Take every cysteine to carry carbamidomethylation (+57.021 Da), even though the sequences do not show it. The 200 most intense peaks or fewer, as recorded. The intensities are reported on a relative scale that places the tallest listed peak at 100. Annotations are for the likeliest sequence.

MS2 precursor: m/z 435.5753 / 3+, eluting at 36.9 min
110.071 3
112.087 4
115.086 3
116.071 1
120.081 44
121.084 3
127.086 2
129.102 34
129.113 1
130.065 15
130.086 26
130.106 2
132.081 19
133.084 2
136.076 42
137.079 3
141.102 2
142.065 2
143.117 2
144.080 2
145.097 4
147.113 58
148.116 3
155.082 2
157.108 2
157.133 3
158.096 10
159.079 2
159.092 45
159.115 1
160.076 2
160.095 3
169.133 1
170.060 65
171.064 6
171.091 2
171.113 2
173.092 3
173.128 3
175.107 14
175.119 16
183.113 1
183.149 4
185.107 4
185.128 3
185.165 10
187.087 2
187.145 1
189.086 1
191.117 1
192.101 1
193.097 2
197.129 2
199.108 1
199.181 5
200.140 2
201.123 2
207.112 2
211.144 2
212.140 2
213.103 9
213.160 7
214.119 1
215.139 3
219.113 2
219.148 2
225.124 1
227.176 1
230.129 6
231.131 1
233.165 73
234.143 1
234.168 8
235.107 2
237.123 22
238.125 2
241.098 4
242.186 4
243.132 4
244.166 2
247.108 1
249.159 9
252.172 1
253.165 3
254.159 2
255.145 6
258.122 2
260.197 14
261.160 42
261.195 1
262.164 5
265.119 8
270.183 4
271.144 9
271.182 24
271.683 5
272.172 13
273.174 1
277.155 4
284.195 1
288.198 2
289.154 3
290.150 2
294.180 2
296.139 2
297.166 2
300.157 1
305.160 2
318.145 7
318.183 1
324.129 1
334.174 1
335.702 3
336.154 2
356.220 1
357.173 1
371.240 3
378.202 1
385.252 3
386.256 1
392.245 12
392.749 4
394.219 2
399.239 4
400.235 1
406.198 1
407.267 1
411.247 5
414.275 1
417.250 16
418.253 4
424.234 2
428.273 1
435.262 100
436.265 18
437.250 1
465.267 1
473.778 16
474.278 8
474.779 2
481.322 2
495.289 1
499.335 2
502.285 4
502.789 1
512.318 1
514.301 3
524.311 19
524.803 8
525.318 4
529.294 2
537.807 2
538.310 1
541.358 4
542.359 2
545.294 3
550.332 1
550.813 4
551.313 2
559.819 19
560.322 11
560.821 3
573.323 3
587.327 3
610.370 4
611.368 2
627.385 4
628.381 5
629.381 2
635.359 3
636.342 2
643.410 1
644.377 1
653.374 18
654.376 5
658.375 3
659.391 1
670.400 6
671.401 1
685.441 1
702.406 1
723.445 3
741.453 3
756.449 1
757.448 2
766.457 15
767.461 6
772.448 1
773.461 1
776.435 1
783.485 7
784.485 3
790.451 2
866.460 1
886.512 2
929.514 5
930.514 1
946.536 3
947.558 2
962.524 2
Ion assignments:
- imm. R-NH3, 112.087
- imm. R, 129.113
- imm. Y, 136.076
- imm. Y iso1, 137.079
- y1-H2O+, 157.108
- imm. W, 159.092
- imm. W iso1, 160.095
- y1+, 175.119
- a2+, 230.129
- a2+ iso1, 231.131
- y2-H2O+, 254.159
- y2-NH3+, 255.145
- b2+, 258.122
- y4++, 271.182
- y4++ iso1, 271.683
- y2+, 272.172
- y2+ iso1, 273.174
- internal-ATY-H2O, 318.145
- y5++, 335.702
- internal-ATY, 336.154
- internal-LEL, 356.220
- internal-TYL, 378.202
- y6++, 392.245
- y6++ iso1, 392.749
- internal-YLE, 406.198
- y3-NH3+, 411.247
- y3+, 428.273
- y7-NH3++, 465.267
- y7++, 473.778
- y7++ iso1, 474.278
- y7++ iso2, 474.779
- internal-LELR, 512.318
- y4+, 541.358
- y4+ iso1, 542.359
- y9-H2O++, 550.813
- y9-H2O++ iso1, 551.313
- y9++, 559.819
- y9++ iso1, 560.322
- y9++ iso2, 560.821
- y5-NH3+, 653.374
- y5-NH3+ iso1, 654.376
- y5+, 670.400
- y5+ iso1, 671.401
- y6-NH3+, 766.457
- y6-NH3+ iso1, 767.461
- y6+, 783.485
- y6+ iso1, 784.485
- y7-NH3+, 929.514
- y7-NH3+ iso1, 930.514
Suggested sequence: WATYLELRPR
Chance of being right: 99%
Modified residues: none | Error: +0.3 ppm | Precursor neutral mass: 1303.704 Da | Residues the ladder does not order: none

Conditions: Recorded for this sample: run type: standard. Fragmentation by HCD. Origin: chemical peptide synthesis.